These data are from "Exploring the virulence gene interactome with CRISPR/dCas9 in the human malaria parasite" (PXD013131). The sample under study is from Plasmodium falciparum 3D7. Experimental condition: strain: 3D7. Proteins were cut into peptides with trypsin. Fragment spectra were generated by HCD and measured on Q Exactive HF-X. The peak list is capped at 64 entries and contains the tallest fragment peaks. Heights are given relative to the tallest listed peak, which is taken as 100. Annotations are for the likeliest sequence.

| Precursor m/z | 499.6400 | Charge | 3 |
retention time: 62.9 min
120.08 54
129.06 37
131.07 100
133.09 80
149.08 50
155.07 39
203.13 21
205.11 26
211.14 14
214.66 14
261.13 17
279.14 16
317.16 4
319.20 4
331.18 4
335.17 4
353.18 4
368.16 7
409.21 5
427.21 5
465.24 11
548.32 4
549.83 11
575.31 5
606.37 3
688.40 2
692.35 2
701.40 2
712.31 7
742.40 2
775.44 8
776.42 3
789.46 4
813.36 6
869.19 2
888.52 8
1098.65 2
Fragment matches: y5 575.31, y6 688.40, y7 775.44, y8 888.52, y10 1098.65, y10²⁺ 549.83, y11²⁺ 606.37
Top candidate: ATLLPILSIGKNEK - highly likely
PTMs: none; Chemical formula: C68H121N17O20; Monoisotopic mass: 1495.8974 Da; Precursor error: +0.5 ppm; Matched intensity: 7%; Cleavages seen: 6 of 13; Protein: DNA repair and recombination protein RAD54, putative (PF3D7_0803400, Q8IAN4); Location: 34-47; Precursor neutral mass: 1495.898 Da; Stretches of unproven order: A1-L3, P5-I6, G10-K14